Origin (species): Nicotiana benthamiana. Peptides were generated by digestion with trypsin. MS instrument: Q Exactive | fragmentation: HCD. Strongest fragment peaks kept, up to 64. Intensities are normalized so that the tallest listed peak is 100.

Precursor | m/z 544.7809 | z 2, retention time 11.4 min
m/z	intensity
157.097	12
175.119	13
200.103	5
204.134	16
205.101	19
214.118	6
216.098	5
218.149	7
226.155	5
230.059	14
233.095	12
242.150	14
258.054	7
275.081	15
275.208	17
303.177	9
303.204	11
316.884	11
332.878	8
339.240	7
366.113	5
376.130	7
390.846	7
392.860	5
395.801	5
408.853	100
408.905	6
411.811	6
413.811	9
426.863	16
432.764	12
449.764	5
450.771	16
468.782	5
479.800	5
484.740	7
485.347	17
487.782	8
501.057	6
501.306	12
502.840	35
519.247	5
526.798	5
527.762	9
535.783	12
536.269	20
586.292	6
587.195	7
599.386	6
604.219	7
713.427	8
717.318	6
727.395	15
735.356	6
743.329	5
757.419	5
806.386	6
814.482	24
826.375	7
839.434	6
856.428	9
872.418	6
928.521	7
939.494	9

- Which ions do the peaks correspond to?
  275.208 y2
485.347 y4
599.386 y5
713.427 y6
814.482 y7
928.521 y8
275.081 b2
376.130 b3
604.219 b5
258.054 b2-17
587.195 b5-17
535.783 precursor-18^2
536.269 precursor-17^2
339.240 internal PIK

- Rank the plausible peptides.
  #1 C[Carbamidomethyl]NTNNPIKK, 0.99

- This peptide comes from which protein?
  Early nodulin-like protein 1 (LOC104217863, A0A1U7VVR3, Nicotiana sylvestris), residues 77 to 85.